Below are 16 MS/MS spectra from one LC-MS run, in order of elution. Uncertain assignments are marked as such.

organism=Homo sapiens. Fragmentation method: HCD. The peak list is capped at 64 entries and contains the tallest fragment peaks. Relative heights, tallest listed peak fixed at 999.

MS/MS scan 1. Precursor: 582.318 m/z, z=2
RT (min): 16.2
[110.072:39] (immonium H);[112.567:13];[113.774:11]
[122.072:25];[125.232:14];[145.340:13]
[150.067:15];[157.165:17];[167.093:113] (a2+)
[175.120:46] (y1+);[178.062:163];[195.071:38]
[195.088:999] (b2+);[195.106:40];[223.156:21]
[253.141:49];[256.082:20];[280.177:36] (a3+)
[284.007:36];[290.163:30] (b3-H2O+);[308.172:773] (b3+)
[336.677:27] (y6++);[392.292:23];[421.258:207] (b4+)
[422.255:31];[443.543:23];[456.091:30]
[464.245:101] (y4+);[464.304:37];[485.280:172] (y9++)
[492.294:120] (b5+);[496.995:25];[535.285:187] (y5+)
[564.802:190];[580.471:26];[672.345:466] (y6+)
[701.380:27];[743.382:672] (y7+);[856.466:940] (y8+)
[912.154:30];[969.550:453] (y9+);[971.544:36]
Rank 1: GHILAHASTTR (confidence 99%)
PTMs: none | Intensity explained: 85% | Residues whose order the peaks leave open: G1-H2, S8-T10

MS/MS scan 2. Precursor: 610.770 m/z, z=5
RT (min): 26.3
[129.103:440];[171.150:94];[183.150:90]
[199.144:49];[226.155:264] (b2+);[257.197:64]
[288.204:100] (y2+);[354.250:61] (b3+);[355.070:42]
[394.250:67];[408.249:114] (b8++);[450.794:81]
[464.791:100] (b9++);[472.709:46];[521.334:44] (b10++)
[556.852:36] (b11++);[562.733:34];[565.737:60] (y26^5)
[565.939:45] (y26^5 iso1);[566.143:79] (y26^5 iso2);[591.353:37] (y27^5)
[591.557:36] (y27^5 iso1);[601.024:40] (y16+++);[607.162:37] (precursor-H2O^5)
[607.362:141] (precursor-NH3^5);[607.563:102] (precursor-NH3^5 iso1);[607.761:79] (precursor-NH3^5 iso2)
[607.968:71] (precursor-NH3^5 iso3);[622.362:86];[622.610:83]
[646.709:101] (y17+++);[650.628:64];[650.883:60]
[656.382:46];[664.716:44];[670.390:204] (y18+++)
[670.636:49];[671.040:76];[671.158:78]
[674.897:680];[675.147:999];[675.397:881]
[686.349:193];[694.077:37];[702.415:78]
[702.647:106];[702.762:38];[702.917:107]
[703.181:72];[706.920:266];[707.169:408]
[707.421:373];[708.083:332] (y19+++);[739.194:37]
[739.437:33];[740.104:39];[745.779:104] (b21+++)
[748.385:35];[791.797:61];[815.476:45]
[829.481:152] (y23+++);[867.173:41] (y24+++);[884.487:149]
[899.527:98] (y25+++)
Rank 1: PKKPIGGHILAHASTTRISLRKGRGELR (confidence 90%)
PTMs: none | Intensity explained: 28% | Residues whose order the peaks leave open: G6-H8, A13-R21, K22-E26, L27-R28

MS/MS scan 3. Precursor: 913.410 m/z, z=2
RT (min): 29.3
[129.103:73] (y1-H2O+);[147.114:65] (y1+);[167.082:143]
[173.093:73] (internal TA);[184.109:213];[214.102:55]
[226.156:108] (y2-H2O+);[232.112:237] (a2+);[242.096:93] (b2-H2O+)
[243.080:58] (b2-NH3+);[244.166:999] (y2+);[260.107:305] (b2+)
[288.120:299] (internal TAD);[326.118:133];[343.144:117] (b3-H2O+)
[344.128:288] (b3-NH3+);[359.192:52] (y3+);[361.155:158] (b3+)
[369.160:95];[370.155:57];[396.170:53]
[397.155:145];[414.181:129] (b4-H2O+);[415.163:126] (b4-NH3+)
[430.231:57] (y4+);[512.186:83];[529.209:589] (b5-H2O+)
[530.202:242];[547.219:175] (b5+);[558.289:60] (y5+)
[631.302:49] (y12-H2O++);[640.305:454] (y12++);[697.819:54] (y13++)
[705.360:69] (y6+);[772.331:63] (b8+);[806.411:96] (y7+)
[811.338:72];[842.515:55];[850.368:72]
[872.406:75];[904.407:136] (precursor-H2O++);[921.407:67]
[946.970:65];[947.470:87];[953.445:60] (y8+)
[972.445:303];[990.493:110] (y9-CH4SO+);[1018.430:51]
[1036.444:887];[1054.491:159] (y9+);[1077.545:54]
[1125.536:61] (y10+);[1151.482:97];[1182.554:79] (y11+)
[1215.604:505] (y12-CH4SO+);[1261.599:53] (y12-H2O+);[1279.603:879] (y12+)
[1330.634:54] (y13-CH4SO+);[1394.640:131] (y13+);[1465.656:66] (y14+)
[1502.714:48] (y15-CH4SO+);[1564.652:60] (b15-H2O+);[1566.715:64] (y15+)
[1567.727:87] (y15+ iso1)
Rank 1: QMTADPGATM[+15.9949]TFQADPK (confidence 99%)
PTMs: oxidation on M10 | Intensity explained: 70% | Residues whose order the peaks leave open: Q1-M2

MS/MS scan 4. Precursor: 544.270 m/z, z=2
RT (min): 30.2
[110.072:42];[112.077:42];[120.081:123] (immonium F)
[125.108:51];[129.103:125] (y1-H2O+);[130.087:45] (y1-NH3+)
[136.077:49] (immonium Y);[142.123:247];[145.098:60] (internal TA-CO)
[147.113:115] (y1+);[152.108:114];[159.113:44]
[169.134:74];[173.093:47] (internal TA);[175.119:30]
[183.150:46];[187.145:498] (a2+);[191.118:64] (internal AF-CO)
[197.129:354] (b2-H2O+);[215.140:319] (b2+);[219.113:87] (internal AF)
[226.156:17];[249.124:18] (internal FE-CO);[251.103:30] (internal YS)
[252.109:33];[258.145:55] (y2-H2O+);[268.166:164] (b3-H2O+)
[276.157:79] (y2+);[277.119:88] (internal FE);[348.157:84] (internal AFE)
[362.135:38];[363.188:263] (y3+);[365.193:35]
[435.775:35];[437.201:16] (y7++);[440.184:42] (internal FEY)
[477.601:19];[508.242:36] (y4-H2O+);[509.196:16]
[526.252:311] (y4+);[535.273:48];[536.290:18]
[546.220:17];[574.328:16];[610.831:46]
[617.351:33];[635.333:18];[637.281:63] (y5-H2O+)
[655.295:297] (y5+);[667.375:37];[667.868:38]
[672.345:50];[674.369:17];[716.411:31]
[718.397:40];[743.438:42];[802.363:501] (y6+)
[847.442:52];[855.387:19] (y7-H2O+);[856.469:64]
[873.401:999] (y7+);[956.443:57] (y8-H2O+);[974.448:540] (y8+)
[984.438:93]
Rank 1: LTAFEYSEK (confidence 99%)
PTMs: none | Intensity explained: 78% | Residues whose order the peaks leave open: none

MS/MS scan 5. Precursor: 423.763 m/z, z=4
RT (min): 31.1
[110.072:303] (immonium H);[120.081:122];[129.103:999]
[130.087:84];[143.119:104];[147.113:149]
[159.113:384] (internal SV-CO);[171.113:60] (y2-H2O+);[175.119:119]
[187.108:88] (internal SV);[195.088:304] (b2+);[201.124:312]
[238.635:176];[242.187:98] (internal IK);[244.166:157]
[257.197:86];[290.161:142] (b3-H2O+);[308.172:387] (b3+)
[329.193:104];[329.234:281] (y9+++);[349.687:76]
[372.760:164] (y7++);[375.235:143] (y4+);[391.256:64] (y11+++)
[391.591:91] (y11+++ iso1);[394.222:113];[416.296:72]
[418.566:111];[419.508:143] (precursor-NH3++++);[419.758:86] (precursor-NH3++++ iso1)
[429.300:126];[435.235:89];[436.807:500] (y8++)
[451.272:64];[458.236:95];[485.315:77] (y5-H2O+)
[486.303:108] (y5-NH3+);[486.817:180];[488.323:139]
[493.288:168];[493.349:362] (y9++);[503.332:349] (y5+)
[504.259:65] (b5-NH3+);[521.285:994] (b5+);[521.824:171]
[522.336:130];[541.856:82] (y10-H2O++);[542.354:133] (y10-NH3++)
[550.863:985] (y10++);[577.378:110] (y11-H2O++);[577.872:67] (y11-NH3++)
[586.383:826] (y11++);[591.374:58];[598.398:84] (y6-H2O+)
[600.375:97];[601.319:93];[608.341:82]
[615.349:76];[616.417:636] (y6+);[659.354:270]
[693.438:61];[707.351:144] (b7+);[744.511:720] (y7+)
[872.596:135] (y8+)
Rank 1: HGINVADIKKLKSVGI (confidence 90%)
PTMs: none | Intensity explained: 66% | Residues whose order the peaks leave open: H1-G2, N4-V5, S13-I16

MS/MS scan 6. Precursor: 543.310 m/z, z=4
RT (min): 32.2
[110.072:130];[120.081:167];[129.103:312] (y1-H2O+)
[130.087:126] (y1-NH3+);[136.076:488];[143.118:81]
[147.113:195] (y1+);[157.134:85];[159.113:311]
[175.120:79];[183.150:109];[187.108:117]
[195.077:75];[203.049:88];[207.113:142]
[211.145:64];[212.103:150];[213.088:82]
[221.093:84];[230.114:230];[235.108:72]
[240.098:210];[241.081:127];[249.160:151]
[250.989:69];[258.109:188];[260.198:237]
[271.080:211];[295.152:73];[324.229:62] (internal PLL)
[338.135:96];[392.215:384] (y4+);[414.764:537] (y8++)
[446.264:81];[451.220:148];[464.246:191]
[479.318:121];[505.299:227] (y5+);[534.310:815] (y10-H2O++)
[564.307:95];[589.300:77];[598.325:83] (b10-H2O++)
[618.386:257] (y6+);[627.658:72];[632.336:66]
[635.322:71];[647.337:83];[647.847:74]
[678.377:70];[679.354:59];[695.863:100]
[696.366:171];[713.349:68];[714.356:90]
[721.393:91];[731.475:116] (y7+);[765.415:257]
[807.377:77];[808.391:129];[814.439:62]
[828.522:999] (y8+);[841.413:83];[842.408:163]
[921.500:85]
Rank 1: [+42.0106]-ITRALC[+57.0215]ATRQEPLLIGSTK (confidence 90%)
PTMs: acetylation on the N-terminus and carbamidomethylation on C6 | Intensity explained: 39% | Residues whose order the peaks leave open: I1-E11, G16-T18

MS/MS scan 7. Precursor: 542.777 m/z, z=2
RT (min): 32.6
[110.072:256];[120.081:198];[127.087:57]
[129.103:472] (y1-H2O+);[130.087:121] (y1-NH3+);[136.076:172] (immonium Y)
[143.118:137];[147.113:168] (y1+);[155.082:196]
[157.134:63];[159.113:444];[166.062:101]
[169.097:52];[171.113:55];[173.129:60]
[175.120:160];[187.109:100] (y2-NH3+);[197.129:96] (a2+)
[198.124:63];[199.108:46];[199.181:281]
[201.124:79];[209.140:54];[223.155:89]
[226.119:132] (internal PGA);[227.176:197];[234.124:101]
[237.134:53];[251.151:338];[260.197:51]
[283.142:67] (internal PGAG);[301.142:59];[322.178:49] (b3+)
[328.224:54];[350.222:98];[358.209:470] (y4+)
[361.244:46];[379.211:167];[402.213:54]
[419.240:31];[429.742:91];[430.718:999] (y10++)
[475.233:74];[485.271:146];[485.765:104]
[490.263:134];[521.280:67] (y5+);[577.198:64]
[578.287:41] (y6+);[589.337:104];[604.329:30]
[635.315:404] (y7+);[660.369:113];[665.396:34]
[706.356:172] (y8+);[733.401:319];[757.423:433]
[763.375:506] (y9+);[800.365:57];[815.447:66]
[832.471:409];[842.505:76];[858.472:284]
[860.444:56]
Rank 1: [-17.0265]-QLPGAGGYPGGK (confidence 99%)
PTMs: cyclisation to pyroglutamate on the N-terminus | Intensity explained: 39% | Residues whose order the peaks leave open: Q1-L2, P9-G11

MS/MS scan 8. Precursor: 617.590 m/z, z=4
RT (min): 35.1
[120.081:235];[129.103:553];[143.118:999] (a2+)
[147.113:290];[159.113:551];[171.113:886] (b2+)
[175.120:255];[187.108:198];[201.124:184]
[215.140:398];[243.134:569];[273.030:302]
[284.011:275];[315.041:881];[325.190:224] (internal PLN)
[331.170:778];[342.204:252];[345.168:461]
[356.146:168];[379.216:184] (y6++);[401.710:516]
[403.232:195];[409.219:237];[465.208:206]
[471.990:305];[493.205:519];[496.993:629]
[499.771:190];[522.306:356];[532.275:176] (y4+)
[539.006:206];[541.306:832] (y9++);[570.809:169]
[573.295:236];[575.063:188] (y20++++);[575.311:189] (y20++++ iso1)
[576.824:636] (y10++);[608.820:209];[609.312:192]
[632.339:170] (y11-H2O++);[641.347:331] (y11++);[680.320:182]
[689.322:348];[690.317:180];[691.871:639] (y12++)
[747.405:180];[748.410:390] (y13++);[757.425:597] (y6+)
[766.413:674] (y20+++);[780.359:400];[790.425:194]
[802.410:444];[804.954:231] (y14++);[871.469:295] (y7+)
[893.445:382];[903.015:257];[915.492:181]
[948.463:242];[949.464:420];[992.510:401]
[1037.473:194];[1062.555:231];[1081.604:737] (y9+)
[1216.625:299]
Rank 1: VAPDEHPILLTEAPLNPKIN[+0.9840]RE (confidence 90%)
PTMs: deamidation on N20 | Intensity explained: 36% | Residues whose order the peaks leave open: V1-A2, P3-I8, P14-L15, P17-K18, I19-E22

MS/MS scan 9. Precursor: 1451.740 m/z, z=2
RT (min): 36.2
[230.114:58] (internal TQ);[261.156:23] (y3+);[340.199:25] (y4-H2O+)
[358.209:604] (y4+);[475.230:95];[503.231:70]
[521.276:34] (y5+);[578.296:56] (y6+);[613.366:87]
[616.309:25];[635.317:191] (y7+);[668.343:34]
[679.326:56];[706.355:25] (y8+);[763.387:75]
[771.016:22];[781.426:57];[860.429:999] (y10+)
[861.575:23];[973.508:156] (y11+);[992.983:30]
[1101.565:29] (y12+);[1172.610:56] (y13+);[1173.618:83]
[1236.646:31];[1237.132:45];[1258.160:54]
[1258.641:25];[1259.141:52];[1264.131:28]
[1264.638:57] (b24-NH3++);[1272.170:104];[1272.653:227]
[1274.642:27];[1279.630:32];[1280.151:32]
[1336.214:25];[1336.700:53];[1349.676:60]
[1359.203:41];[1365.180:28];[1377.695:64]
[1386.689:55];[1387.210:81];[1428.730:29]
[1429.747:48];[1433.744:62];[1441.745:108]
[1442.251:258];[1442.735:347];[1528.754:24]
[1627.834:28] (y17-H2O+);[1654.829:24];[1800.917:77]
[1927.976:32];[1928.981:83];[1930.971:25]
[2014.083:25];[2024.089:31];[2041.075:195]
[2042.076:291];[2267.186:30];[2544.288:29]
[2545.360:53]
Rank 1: FRTGKTQLSHTLC[+57.0215]VTAQLPGAGGYPGGK (confidence 90%)
PTMs: carbamidomethylation on C13 | Intensity explained: 40% | Residues whose order the peaks leave open: F1-T15, P19-G20, G26-K28

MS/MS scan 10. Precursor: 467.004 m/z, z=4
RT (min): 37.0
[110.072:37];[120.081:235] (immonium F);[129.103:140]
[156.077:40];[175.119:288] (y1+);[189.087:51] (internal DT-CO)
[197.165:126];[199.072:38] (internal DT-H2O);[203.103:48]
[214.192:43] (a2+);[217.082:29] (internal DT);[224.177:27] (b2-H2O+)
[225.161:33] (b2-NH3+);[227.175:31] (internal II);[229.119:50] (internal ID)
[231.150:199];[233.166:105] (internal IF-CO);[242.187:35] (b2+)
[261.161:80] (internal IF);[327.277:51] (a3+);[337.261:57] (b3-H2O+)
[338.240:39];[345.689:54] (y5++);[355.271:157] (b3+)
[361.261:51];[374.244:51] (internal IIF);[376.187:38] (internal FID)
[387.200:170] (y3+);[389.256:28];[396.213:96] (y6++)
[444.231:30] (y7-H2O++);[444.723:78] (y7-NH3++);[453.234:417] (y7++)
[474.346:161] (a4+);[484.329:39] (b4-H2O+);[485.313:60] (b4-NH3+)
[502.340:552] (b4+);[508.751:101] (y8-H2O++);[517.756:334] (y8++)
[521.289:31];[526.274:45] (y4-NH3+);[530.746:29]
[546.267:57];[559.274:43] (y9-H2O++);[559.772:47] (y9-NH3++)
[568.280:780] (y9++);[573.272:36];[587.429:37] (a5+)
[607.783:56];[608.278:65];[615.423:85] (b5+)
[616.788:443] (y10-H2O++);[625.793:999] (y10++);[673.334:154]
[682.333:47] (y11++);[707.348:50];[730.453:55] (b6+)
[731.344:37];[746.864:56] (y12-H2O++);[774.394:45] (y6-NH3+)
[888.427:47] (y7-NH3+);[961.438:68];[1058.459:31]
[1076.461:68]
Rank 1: KIIFIDTENTFRPDR (confidence 99%)
PTMs: none | Intensity explained: 82% | Residues whose order the peaks leave open: K1-I2, F11-R12, P13-D14

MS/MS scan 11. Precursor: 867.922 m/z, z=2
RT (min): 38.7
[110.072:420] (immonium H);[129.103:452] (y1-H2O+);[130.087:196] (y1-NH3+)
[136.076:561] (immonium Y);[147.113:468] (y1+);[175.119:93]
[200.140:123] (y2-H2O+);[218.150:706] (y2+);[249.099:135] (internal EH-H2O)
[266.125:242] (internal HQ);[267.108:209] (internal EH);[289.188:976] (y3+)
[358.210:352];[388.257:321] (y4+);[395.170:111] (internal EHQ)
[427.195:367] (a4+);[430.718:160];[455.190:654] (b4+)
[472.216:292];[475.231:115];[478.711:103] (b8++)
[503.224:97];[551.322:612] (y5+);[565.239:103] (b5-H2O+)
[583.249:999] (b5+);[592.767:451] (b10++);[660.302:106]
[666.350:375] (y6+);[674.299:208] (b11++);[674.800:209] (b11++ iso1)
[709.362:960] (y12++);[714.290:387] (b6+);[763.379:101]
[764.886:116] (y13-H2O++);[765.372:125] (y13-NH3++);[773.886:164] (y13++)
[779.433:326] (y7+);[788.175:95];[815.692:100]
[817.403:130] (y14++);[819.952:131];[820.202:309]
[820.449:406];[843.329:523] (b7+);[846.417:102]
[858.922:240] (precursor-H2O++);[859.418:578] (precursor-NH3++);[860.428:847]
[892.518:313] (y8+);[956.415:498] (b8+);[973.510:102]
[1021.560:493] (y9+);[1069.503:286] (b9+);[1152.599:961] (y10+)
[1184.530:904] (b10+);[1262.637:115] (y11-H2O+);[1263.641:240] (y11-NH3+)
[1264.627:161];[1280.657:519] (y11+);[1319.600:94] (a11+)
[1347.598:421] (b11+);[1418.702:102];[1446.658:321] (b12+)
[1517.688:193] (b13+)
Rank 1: TSEHQMELLDYVAAK (confidence 99%)
PTMs: none | Intensity explained: 83% | Residues whose order the peaks leave open: none

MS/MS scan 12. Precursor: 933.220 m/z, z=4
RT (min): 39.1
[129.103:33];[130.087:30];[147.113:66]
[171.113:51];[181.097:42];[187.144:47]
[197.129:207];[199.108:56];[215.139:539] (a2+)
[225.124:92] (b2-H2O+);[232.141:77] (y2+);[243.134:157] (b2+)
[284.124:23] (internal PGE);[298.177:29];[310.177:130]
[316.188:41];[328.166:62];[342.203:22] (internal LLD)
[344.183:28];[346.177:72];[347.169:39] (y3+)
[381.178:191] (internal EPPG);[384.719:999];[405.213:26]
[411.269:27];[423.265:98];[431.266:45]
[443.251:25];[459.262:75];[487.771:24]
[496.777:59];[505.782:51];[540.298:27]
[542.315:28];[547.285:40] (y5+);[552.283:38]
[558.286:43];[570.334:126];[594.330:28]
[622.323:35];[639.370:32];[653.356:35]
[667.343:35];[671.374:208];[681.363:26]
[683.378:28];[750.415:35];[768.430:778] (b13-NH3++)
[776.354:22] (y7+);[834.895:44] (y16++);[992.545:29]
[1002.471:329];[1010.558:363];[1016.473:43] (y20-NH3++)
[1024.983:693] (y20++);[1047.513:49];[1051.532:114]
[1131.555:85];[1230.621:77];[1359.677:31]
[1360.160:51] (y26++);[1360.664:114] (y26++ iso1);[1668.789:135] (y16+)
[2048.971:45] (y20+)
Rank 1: ELRNKVN[+0.9840]RLLDSLEPPGEPGPSTNIPENDTVDGR (confidence 25%) or ELRN[+0.9840]KVNRLLDSLEPPGEPGPSTNIPENDTVDGR (confidence 25%) or ELRNKVNRLLDSLEPPGEPGPSTNIPENDTVDGR via the M+1 peak (confidence 5%)

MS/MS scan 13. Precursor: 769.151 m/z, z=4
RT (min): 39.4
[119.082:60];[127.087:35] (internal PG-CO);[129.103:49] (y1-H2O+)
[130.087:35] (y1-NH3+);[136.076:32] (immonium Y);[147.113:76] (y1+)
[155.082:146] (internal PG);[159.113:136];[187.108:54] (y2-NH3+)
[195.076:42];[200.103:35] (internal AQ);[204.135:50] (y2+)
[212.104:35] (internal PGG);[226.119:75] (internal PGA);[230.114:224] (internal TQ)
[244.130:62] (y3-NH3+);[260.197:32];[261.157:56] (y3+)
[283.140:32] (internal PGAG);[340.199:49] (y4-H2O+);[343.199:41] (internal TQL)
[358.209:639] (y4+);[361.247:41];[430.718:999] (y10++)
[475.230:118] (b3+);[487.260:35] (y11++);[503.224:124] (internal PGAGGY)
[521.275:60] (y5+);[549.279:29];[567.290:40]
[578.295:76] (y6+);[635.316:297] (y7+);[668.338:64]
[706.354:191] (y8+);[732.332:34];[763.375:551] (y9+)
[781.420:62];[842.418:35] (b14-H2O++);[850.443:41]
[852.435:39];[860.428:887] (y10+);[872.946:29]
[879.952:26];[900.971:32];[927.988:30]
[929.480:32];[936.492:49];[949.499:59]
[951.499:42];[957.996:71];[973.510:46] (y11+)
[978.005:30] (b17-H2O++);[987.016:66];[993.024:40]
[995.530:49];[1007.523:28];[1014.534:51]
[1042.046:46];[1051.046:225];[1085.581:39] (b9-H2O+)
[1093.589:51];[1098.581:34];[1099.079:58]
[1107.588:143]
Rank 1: [+42.0106]-EFRTGKTQLSHTLC[+57.0215]VTAQLPGAGGYPGGK (confidence 90%)
PTMs: acetylation on the N-terminus and carbamidomethylation on C14 | Intensity explained: 75% | Residues whose order the peaks leave open: E1-R3, T4-Q18

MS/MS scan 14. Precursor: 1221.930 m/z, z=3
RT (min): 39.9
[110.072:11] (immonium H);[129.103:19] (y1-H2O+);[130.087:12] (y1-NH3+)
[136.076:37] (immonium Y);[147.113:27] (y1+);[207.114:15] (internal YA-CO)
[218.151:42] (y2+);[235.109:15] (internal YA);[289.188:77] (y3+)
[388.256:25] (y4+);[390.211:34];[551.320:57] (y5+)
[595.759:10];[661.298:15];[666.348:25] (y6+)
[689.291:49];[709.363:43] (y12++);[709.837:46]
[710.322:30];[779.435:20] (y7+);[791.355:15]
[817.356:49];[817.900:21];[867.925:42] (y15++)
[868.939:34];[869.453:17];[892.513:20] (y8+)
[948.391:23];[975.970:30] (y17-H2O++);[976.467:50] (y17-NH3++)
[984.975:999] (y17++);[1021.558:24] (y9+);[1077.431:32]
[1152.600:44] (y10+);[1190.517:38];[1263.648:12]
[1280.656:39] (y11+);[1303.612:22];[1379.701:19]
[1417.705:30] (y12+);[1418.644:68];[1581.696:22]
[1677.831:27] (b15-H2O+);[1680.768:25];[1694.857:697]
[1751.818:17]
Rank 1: NVDHDAVLDNVLYARAYTSEHQMELLDYVAAK (confidence 90%)
PTMs: none | Intensity explained: 57% | Residues whose order the peaks leave open: N1-R15, A16-Y17, T18-E20

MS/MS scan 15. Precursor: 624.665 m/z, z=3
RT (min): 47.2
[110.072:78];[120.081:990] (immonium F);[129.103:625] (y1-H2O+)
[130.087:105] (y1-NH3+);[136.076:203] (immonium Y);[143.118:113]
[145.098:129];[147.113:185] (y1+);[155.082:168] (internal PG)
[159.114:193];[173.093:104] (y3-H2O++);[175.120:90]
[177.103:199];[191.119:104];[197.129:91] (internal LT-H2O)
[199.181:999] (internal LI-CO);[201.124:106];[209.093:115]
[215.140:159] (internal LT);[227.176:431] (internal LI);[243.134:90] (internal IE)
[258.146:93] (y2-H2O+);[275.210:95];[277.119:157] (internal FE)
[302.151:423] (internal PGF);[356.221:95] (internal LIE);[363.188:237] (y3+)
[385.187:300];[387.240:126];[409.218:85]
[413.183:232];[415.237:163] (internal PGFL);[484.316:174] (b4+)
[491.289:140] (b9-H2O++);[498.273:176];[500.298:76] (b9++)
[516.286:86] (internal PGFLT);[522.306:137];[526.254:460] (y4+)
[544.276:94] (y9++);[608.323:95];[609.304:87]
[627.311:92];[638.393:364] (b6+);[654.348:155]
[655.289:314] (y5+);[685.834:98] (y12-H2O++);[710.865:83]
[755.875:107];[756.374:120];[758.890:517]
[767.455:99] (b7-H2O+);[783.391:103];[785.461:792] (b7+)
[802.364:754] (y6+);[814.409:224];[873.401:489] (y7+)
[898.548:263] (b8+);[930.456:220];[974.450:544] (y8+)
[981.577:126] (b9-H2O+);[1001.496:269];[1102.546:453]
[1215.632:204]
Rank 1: KLIEPGFLTAFEYSEK (confidence 99%)
PTMs: none | Intensity explained: 67% | Residues whose order the peaks leave open: K1-E4, P5-G6, S14-E15

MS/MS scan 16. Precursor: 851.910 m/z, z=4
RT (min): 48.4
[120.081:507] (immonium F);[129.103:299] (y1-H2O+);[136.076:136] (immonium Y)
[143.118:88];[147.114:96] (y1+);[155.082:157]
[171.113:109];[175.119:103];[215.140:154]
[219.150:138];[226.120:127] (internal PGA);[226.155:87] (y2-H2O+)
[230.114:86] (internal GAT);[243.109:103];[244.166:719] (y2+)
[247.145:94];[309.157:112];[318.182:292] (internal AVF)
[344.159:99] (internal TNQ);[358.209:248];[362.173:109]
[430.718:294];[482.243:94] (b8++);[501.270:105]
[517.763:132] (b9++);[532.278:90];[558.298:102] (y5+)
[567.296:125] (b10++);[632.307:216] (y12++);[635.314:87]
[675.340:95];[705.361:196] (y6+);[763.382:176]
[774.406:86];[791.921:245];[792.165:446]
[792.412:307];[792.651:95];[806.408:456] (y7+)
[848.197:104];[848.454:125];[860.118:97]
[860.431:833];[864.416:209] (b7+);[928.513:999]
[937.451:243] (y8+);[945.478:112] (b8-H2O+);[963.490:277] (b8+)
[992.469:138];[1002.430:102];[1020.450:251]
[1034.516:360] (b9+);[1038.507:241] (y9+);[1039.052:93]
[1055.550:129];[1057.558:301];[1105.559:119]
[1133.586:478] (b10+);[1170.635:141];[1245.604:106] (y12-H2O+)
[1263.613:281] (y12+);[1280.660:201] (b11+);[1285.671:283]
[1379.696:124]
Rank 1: KISEEYNVAVFVTNQMTADPGATMTFQADPK via the M+1 peak (confidence 55%) or KISEEYNVAVFVTN[+0.9840]QMTADPGATMTFQADPK (confidence 20%) or KISEEYNVAVFVTNQ[+0.9840]MTADPGATMTFQADPK (confidence 10%)